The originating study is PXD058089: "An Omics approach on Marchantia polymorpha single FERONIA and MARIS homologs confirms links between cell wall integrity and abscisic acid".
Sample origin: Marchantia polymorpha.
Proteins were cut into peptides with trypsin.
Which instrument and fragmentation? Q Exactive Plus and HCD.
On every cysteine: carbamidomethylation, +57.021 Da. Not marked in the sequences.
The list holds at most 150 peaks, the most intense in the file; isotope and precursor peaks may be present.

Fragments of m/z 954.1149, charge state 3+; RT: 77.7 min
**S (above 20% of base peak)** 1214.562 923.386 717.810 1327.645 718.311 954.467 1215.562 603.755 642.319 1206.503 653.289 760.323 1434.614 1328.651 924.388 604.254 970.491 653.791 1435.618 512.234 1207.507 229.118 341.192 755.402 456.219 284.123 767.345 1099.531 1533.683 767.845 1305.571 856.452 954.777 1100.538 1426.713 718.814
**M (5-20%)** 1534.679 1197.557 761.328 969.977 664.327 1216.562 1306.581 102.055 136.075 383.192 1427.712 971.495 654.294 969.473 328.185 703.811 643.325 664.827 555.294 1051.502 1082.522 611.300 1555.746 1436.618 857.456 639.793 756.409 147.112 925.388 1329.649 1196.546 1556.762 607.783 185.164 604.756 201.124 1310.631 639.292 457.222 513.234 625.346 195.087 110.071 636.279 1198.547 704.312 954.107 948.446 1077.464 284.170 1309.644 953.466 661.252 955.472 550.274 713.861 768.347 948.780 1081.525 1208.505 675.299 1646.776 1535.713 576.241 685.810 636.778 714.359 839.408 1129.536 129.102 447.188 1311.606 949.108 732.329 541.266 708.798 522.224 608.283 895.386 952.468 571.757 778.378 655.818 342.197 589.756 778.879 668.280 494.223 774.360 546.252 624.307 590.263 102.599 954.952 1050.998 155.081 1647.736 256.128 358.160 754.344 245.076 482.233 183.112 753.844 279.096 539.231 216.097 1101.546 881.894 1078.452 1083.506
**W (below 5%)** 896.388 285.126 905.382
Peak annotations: 1214.562 y11, 923.386 b8, 717.810 b13^2, 1327.645 y12, 718.311 b13^2+i, 1215.562 y11+i, 603.755 b11^2, 642.319 y6, 1206.503 b11, 653.289 b12^2, 760.323 b7, 1434.614 b13, 1328.651 y12+i, 924.388 b8+i, 604.254 b11^2+i, 970.491 y9, 653.791 b12^2+i, 1435.618 b13+i, 512.234 internal-PGEVE, 1207.507 b11+i, 229.118 internal-EV, 341.192 y3, 755.402 y7, 456.219 y4, 284.123 internal-PGE, 767.345 b14^2, 1099.531 y10, 1533.683 b14, 767.845 b14^2+i, 1305.571 b12, 856.452 y8, 1100.538 y10+i, 1426.713 y13, 718.814 b13^2+2i, 1534.679 b14+i, 761.328 b7+i, 969.977 y18^2+i, 664.327 y12^2, 1216.562 y11+2i, 1306.581 b12+i, 102.055 immonium E, 136.075 immonium Y, 383.192 internal-PGEV, 1427.712 y13+i, 971.495 y9+i, 654.294 b12^2+2i, 969.473 y18^2, 328.185 internal-VEV, 643.325 y6+i, 664.827 y12^2+i, 1051.502 y19^2+i, 611.300 internal-PGEVEV, 1555.746 y14, 1436.618 b13+2i, 857.456 y8+i, 756.409 y7+i, 147.112 y1, 925.388 b8+2i, 1329.649 y12+2i, 1196.546 y11-H2O, 1556.762 y14+i, 607.783 y11^2, 604.756 b11^2+2i, 201.124 internal-LS, 457.222 internal-HGVY, 513.234 internal-PGEVE+i, 195.087 internal-HG, 110.071 immonium H, 954.107 parent^3, 1077.464 b10, 284.170 y2, 1309.644 y12-H2O, 661.252 b6, 550.274 y10^2, 713.861 y13^2, 768.347 b14^2+2i, 1081.525 y10-H2O, 1208.505 b11+2i, 1646.776 b15, 714.359 y13^2+i, 129.102 y1-H2O, 447.188 internal-YPGE, 732.329 a7, 541.266 y10-H2O^2, 608.283 y11^2+i, 895.386 a8, 778.378 y14^2, 655.818 y12-NH3^2, 342.197 y3+i, 778.879 y14^2+i, 624.307 y6-H2O, 1050.998 y19^2, 155.081 internal-PG, 358.160 internal-EVE, 245.076 internal-DE, 183.112 internal-LS-H2O, 279.096 b2, 539.231 b10^2, 216.097 internal-NT, 1101.546 y10+2i, 896.388 a8+i, 285.126 internal-PGE+i, 905.382 b8-H2O
Rank 1: YDSTHGVYPGEVEVIDENTLSVDGHK
Confidence: 0.99
Runners-up: none
Elemental formula: C124H186N32O46
Mass error: +1.0 ppm
Intensity explained: 84%
Taxon: Marchantia polymorpha
Precursor neutral mass: 2859.323 Da
Order not shown by the fragments: Y1-D2, S3-G6, P9-G10, S21-V22